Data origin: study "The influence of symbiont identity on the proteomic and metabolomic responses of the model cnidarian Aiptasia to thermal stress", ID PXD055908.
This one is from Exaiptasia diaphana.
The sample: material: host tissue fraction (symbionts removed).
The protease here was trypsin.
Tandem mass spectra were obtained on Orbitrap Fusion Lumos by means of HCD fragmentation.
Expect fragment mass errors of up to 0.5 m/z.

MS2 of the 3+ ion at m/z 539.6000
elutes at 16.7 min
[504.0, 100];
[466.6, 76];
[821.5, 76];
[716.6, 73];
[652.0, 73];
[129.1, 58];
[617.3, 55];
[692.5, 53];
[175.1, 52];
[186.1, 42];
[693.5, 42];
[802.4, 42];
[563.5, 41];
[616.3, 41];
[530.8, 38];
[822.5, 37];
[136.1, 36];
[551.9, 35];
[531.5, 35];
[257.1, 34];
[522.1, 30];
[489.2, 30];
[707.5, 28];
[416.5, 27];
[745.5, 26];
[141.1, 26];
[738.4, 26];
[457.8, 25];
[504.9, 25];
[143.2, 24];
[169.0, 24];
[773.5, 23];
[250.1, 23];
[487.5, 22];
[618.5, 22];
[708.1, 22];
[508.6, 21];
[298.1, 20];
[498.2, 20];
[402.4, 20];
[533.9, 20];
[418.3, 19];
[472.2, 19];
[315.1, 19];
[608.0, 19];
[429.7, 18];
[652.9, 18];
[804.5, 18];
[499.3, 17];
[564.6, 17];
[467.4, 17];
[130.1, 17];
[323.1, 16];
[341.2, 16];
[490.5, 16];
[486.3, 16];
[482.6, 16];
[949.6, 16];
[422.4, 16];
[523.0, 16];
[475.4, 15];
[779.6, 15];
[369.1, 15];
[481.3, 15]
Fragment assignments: {"y12²⁺": 716.6, "y11²⁺": 652.0, "y5": 617.3, "y1": 175.1, "b2": 186.1, "y10²⁺": 616.3, "y9²⁺": 551.9, "y4": 489.2, "y12-H2O²⁺": 707.5, "y6": 745.5, "y13²⁺": 773.5, "y5 M+1": 618.5, "b3-NH3": 298.1, "b5-NH3": 498.2, "parent-H2O³⁺": 533.9, "y3": 418.3, "b3": 315.1}
Call: ANEAEDELKKANER
Chance of being right: 0.99
Chemical formula: C65H109N21O27
Calculated mass: 1615.7802 Da
Mass error: -1.2 ppm
Explained intensity: 31%
Backbone bonds with an ion: 10 of 13
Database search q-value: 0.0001
Organism: Exaiptasia diaphana